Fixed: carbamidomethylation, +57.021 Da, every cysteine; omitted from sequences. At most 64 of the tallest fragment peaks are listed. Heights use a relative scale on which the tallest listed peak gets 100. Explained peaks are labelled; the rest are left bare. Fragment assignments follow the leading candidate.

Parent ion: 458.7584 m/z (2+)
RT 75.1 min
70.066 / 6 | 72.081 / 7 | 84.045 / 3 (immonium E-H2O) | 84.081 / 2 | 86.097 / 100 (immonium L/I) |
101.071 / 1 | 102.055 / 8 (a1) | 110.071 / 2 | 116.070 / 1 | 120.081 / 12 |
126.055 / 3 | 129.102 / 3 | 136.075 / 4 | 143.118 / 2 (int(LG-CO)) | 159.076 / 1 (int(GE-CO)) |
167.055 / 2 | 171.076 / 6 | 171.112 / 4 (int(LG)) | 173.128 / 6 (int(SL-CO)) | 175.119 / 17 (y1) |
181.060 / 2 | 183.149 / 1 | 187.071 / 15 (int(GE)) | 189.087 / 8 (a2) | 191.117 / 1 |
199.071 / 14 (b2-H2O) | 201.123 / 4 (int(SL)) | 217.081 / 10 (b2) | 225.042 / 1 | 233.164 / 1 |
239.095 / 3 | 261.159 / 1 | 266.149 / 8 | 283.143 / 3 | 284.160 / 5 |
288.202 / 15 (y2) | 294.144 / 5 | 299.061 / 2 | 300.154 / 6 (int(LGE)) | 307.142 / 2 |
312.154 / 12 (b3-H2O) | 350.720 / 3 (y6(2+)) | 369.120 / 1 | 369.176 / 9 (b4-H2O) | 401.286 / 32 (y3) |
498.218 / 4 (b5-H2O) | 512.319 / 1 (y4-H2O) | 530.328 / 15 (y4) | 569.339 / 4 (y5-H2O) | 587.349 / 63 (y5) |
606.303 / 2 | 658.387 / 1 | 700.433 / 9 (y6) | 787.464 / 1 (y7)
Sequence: ESLGELLR - 99%
Elemental formula: C39H69N11O14; Calculated monoisotopic mass: 915.5025 Da; Intensity explained: 81%; Cleavages seen: 7 of 7; From protein: Myosin regulatory light chain cdc4 (CNAG_00808, J9VK28); Measured neutral mass: 915.502 Da; Residues whose order the peaks leave open: none

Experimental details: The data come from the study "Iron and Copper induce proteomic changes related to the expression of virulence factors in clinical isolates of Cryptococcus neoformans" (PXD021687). The material is from Cryptococcus neoformans VNI. Sample details: strain: clinical isolate 2807 (VNI); material: cytoplasmic protein extract of yeast cells; medium: minimal medium. Proteolysis was carried out with trypsin. Instrument: Q Exactive HF.